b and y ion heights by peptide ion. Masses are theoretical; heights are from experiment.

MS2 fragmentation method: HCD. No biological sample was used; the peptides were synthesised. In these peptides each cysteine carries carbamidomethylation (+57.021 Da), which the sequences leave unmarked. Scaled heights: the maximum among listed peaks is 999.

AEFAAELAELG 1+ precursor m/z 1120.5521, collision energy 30
picco 189.123: 40 <y2>
picco 201.087: 400 <b2>
picco 348.155: 619 <b3>
picco 419.193: 829 <b4>
picco 490.230: 609 <b5>
picco 619.272: 999 <b6>
picco 732.356: 739 <b7>
picco 803.393: 480 <b8>
picco 932.436: 190 <b9>

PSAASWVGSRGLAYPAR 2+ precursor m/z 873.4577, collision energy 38
picco 175.119: 999 <y1>
picco 185.092: 270 <b2>
picco 256.129: 509 <b3>
picco 327.166: 280 <b4>
picco 343.209: 240 <y3>
picco 414.198: 90 <b5>
picco 506.272: 80 <y4>
picco 524.288: 60 <y10²⁺>
picco 573.823: 70 <y11²⁺>
picco 577.309: 60 <y5>
picco 600.278: 70 <b6>
picco 666.862: 70 <y12²⁺>
picco 710.378: 80 <y13²⁺>
picco 747.415: 370 <y7>
picco 824.931: 50 <y16²⁺>
picco 990.548: 60 <y9>
picco 999.501: 60 <b10>
picco 1240.643: 160 <b13>
picco 1403.707: 270 <b14>

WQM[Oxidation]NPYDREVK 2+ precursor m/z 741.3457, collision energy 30
picco 147.113: 390 <y1>
picco 246.181: 370 <y2>
picco 315.145: 699 <b2>
picco 462.181: 170 <b3>
picco 531.325: 559 <y4>
picco 576.224: 120 <b4>
picco 584.277: 350 <y9²⁺>
picco 618.759: 430 <b9²⁺>
picco 648.306: 320 <y10²⁺>
picco 668.293: 110 <b10²⁺>
picco 673.276: 110 <b5>
picco 809.415: 100 <y6>
picco 906.468: 999 <y7>
picco 1020.511: 659 <y8>
picco 1167.546: 739 <y9>
picco 1335.579: 160 <b10>

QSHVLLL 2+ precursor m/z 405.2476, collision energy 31
picco 132.102: 999 <y1>
picco 245.186: 340 <y2>
picco 353.157: 679 <b3>
picco 452.225: 789 <b4>
picco 565.309: 779 <b5>

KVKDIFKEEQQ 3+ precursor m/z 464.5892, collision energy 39
picco 147.076: 999 <y1>
picco 228.171: 292 <b2>
picco 236.150: 73 <b4²⁺>
picco 356.266: 98 <b3>
picco 366.226: 24 <b6²⁺>
picco 471.293: 122 <b4>
picco 494.795: 49 <b8²⁺>
picco 559.316: 98 <b9²⁺>
picco 584.377: 73 <b5>
picco 661.315: 49 <y5>
picco 731.445: 122 <b6>

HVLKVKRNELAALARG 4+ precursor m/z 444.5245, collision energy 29
picco 208.634: 88 <y4²⁺>
picco 237.135: 280 <b2>
picco 244.153: 70 <y5²⁺>
picco 279.672: 18 <y6²⁺>
picco 289.195: 53 <b5²⁺>
picco 303.178: 579 <y3>
picco 350.219: 53 <b3>
picco 368.893: 228 <b9³⁺>
picco 400.239: 18 <y11³⁺>
picco 406.587: 789 <b10³⁺>
picco 416.262: 841 <y4>
picco 430.266: 981 <b11³⁺>
picco 433.261: 35 <y12³⁺>
picco 453.945: 403 <b12³⁺>
picco 475.960: 35 <y13³⁺>
picco 478.314: 35 <b4>
picco 487.299: 999 <y5>
picco 491.640: 35 <b13³⁺>
picco 513.654: 105 <y14³⁺>
picco 535.807: 35 <y10²⁺>
picco 546.677: 105 <y15³⁺>
picco 552.835: 140 <b9²⁺>
picco 558.336: 666 <y6>
picco 599.854: 158 <y11²⁺>
picco 609.378: 175 <b10²⁺>
picco 644.896: 245 <b11²⁺>
picco 649.389: 70 <y12²⁺>
picco 671.420: 35 <y7>
picco 680.415: 193 <b12²⁺>
picco 713.436: 35 <y13²⁺>

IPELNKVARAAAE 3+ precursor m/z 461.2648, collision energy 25
picco 148.060: 60 <y1>
picco 211.144: 20 <b2>
picco 219.098: 20 <y2>
picco 340.187: 20 <b3>
picco 344.193: 20 <y7²⁺>
picco 408.240: 10 <y8²⁺>
picco 517.273: 10 <y5>
picco 521.804: 40 <y10²⁺>
picco 582.348: 30 <b11²⁺>
picco 586.325: 110 <y11²⁺>
picco 588.310: 80 <y6>
picco 617.867: 50 <b12²⁺>
picco 634.852: 999 <y12²⁺>
picco 687.378: 30 <y7>

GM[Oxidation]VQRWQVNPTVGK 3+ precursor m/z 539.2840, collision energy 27
picco 147.113: 30 <y1>
picco 204.134: 120 <y2>
picco 205.064: 500 <b2>
picco 251.155: 60 <y5²⁺>
picco 294.650: 40 <b5²⁺>
picco 303.203: 60 <y3>
picco 304.133: 100 <b3>
picco 308.177: 30 <y6²⁺>
picco 387.689: 40 <b6²⁺>
picco 404.250: 30 <y4>
picco 432.191: 20 <b4>
picco 451.719: 170 <b7²⁺>
picco 501.303: 320 <y5>
picco 558.274: 30 <b9²⁺>
picco 588.292: 50 <b5>
picco 592.830: 210 <y10²⁺>
picco 615.346: 240 <y6>
picco 656.860: 470 <y11²⁺>
picco 706.394: 999 <y12²⁺>
picco 714.414: 180 <y7>
picco 774.372: 40 <b6>
picco 842.473: 20 <y8>
picco 902.430: 60 <b7>
picco 1001.499: 20 <b8>
picco 1028.552: 20 <y9>

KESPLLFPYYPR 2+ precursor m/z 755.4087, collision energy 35
picco 175.119: 90 <y1>
picco 258.145: 150 <b2>
picco 272.172: 160 <y2>
picco 345.177: 240 <b3>
picco 421.713: 20 <y6²⁺>
picco 435.235: 60 <y3>
picco 555.314: 30 <b5>
picco 583.324: 20 <y9²⁺>
picco 668.398: 60 <b6>
picco 695.351: 999 <y5>
picco 815.466: 60 <b7>
picco 842.420: 799 <y6>
picco 955.504: 420 <y7>
picco 1068.588: 170 <y8>
picco 1165.641: 729 <y9>
picco 1252.672: 519 <y10>
picco 1381.715: 230 <y11>

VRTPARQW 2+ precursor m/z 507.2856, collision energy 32
picco 205.097: 250 <y1>
picco 256.177: 310 <b2>
picco 329.177: 150 <y5²⁺>
picco 333.156: 50 <y2>
picco 341.211: 739 <b6²⁺>
picco 357.224: 190 <b3>
picco 379.701: 110 <y6²⁺>
picco 405.241: 360 <b7²⁺>
picco 457.751: 210 <y7²⁺>
picco 489.257: 50 <y3>
picco 525.314: 250 <b5>
picco 560.294: 40 <y4>
picco 657.347: 889 <y5>
picco 681.415: 120 <b6>
picco 758.394: 999 <y6>

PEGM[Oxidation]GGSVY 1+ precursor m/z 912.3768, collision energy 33
picco 182.081: 40 <y1>
picco 227.103: 440 <b2>
picco 281.150: 70 <y2>
picco 284.124: 999 <b3>
picco 431.159: 949 <b4>
picco 482.225: 70 <y5>
picco 488.181: 190 <b5>
picco 545.202: 270 <b6>
picco 629.260: 50 <y6>
picco 632.234: 559 <b7>
picco 686.281: 170 <y7>
picco 731.303: 390 <b8>
picco 815.324: 30 <y8>

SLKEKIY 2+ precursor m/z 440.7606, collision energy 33
picco 182.081: 999 <y1>
picco 201.123: 260 <b2>
picco 293.682: 30 <b5²⁺>
picco 295.165: 150 <y2>
picco 329.218: 120 <b3>
picco 340.703: 270 <y5²⁺>
picco 350.224: 140 <b6²⁺>
picco 397.245: 160 <y6²⁺>
picco 423.260: 190 <y3>
picco 458.261: 420 <b4>
picco 552.303: 250 <y4>
picco 586.356: 270 <b5>
picco 680.398: 819 <y5>
picco 699.440: 200 <b6>
picco 793.482: 20 <y6>